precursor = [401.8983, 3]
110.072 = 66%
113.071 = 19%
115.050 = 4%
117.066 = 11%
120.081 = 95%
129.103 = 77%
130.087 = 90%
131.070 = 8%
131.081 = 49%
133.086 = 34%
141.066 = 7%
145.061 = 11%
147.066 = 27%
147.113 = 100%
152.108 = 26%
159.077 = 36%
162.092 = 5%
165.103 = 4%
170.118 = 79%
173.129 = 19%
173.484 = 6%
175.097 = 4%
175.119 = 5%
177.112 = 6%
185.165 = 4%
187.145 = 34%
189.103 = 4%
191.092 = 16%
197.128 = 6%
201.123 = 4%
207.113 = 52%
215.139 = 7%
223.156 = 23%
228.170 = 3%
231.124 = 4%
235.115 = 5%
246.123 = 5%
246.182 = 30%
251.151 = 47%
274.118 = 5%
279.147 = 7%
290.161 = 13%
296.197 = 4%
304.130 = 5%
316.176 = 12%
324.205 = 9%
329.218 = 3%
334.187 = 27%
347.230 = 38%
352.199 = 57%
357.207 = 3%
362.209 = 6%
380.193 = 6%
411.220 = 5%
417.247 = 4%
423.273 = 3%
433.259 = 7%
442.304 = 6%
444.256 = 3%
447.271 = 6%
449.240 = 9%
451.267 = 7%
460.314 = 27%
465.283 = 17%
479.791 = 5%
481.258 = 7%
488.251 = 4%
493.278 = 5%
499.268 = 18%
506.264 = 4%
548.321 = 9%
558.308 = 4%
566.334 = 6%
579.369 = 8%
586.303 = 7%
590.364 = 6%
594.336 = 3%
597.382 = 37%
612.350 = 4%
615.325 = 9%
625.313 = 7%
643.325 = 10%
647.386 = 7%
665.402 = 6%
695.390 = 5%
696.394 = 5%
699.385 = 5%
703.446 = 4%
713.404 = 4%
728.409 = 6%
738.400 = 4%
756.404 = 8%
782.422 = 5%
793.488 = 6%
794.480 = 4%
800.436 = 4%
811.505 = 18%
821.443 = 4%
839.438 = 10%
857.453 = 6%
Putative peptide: TGSFK(hib)HLTVK
Certainty: fairly confident
Mods: hydroxyisobutyrylation on K5
Elemental formula: C55H90N14O16
Precursor mass error: +5.9 ppm
Share of listed intensity explained: 62%
Bonds covered: 7 of 9
Assignments: imm H = 110.072, internal GS-28 = 117.066, imm F = 120.081, y1-18 = 129.103, y1-17 = 130.087, a2 = 131.081, b2-18 = 141.066, internal GS = 145.061, y1 = 147.113, b2 = 159.077, internal TV-28 = 173.129, internal LT-28 = 187.145, internal LT-18 = 197.128, internal TV = 201.123, internal LT = 215.139, internal HL-28 = 223.156, y2-18 = 228.170, y2 = 246.182, internal HL = 251.151, internal K(hib)H-28 = 324.205, y3-18 = 329.218, y3 = 347.230, internal K(hib)H = 352.199, internal FK(hib) = 362.209, y4-18 = 442.304, internal SFK(hib) = 449.240, internal HLTV = 451.267, y4 = 460.314, internal K(hib)HL = 465.283, y7(2+) = 479.791, internal FK(hib)H = 499.268, internal GSFK(hib) = 506.264, internal K(hib)HLT = 566.334, internal SFK(hib)H = 586.303, internal FK(hib)HL = 612.350, y6-18 = 793.488, y6-17 = 794.480, y6 = 811.505, b7-18 = 839.438, b7 = 857.453

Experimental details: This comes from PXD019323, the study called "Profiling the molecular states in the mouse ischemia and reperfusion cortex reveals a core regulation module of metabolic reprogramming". The origin of the sample is Mus musculus. The sample was digested using trypsin. Instrument: Q Exactive Plus, HCD.